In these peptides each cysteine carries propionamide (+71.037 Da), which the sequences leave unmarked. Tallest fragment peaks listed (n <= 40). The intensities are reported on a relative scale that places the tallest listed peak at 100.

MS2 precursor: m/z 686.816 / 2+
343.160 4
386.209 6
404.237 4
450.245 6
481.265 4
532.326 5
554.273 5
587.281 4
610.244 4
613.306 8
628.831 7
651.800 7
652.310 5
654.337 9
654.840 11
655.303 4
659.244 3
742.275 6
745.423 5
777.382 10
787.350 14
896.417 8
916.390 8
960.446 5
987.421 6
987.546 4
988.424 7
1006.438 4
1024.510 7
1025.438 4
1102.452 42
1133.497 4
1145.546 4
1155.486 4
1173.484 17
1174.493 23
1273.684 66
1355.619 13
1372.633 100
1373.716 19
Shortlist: {"AKADAECYTAMK": "99%"}
PTMs: only the fixed ones
Molecular formula: C57H93N15O20S2
Calculated mass: 1371.6163 Da
Matched intensity: 51%
Cleavages seen: 7 of 11
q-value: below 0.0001
Protein: Erlin-2 (ERLIN2, O94905)
Taxon: Homo sapiens
Neutral mass: 1371.617 Da
Marked peaks:
386.209,b4
450.245,y4
613.306,y5
787.350,y6
916.390,y7
987.421,y8
988.424,y8 iso1
1006.438,b9-H2O
1102.452,y9
1155.486,y10-H2O
1173.484,y10
1174.493,y10 iso1
1372.633,prec

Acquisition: Sample origin: Homo sapiens. Experimental condition: material: cerebral cortex; clinical group: Alzheimer disease; extract: sarkosyl-insoluble fraction. Enzyme: trypsin. Recorded on timsTOF Pro.